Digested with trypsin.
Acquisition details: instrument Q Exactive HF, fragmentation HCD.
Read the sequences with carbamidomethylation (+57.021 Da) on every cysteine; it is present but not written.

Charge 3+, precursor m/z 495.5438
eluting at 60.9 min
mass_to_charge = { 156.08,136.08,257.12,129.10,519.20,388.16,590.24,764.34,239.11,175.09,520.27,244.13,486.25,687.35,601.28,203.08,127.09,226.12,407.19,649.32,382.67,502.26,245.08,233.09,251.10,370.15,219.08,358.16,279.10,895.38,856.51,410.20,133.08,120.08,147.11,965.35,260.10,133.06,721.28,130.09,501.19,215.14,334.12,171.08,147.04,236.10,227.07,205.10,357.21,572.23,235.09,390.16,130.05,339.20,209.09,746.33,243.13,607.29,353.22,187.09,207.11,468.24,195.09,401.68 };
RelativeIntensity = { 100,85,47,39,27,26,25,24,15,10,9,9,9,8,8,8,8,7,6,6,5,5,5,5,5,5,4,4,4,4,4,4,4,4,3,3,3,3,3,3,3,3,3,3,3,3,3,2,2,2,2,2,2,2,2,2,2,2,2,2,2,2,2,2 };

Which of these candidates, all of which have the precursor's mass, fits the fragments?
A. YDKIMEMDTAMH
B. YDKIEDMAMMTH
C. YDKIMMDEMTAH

Choice B, YDKIEDMAMMTH.

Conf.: 0.99
Ion assignments:
y1 156.08
immonium Y 136.08
y2 257.12
y4 519.20
y3 388.16
y5 590.24
b6 764.34
y2-H2O 239.11
int(MA-CO) 175.09
b4 520.27
int(DK) 244.13
int(DKIE) 486.25
int(MA) 203.08
b3 407.19
b5 649.32
b6++ 382.67
b4-H2O 502.26
int(ED) 245.08
int(MT) 233.09
a2 251.10
y3-H2O 370.15
int(IED) 358.16
b2 279.10
b7 895.38
y8 965.35
y4++ 260.10
y6 721.28
y4-H2O 501.19
int(IE-CO) 215.14
int(MAM) 334.12
int(ED-H2O) 227.07
int(MT-CO) 205.10
int(DKI) 357.21
y5-H2O 572.23
b3-NH3 390.16
b6-H2O 746.33
int(IE) 243.13